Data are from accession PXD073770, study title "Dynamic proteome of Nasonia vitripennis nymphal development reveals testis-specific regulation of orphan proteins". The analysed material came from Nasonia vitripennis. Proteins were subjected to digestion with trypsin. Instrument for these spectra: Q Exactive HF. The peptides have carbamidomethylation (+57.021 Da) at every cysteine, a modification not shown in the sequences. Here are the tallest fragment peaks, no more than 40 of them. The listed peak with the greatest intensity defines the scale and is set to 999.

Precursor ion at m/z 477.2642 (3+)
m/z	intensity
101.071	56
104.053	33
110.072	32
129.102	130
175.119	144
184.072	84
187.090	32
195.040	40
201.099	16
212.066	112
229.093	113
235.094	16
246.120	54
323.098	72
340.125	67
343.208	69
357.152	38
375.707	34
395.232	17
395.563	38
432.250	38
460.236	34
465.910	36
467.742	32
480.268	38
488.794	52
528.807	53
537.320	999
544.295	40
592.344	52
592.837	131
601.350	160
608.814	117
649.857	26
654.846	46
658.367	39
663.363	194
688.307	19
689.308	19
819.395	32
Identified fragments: y1 +R (175.119) | y3 +PA (343.208) | y4 +H (480.268) | y6++ +NR (375.707) | y7++ +L (432.250) | y8++ +L (488.794) | y9++ +P (537.320) | y10++ +Q (601.350) | y11++ +N (658.367) | b2 +NN (229.093) | b3 +Q (357.152) | b9++ (544.295) | y9-NH3++ (528.807) | y10-NH3++ (592.837) | y11-NH3++ (649.857) | b2-NH3 (212.066) | b3-NH3 (340.125) | a2 (201.099) | imm. Q (101.071) | imm. H (110.072)
Interpretation: NNQPLLNRHPAR
Confidence: very high, 99%
Mods: none
Formula: C60H100N24O17
Calculated mass: 1428.7698 Da
Precursor mass error: +0.7 ppm
Share of listed intensity explained: 67%
Cleavages seen: 9 of 11
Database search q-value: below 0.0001